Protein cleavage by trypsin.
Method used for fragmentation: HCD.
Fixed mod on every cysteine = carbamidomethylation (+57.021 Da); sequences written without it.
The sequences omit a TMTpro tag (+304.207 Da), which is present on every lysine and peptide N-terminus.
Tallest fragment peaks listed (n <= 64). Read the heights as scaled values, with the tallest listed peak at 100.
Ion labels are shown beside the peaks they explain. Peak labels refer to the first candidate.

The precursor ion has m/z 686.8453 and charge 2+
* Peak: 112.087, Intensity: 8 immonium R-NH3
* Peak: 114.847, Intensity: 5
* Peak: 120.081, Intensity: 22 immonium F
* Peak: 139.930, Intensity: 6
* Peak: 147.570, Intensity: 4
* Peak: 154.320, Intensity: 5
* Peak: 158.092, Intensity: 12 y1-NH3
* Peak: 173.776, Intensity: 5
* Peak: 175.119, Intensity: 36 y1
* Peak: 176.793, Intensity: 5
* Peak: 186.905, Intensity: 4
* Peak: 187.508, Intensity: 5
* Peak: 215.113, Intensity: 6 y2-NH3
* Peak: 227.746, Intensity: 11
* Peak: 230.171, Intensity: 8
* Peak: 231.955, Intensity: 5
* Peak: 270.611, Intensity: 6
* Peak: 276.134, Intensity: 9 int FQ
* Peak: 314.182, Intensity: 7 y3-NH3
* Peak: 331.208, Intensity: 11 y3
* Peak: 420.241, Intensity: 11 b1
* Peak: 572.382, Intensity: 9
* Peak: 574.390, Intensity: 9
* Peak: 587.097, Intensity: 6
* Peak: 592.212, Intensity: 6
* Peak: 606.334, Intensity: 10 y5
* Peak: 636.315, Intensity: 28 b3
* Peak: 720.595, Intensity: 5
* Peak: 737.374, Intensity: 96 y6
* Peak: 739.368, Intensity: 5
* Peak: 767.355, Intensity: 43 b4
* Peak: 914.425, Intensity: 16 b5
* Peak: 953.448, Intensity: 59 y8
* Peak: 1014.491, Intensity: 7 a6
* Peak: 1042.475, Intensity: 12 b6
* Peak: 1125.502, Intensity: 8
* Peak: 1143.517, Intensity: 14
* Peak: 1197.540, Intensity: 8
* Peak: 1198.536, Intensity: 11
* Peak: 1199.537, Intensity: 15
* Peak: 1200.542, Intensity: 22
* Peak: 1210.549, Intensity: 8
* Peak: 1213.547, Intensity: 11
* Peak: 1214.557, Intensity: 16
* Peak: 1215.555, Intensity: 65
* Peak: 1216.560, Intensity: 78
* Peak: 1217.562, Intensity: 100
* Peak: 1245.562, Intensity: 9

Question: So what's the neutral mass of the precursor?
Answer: Take the m/z, subtract 1.00728, multiply what remains by 2, and you get 1371.676 Da.

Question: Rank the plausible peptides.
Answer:
  DTDMFQVGR	99%

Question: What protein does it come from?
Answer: E3 ubiquitin-protein ligase pellino homolog 2 (PELI2, Q9HAT8), residues 98 to 106.

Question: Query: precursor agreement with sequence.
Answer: m/z calculated: 686.8461. Resulting error: -1.2 ppm.

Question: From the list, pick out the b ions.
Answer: b1, b3, b4, b5 and b6.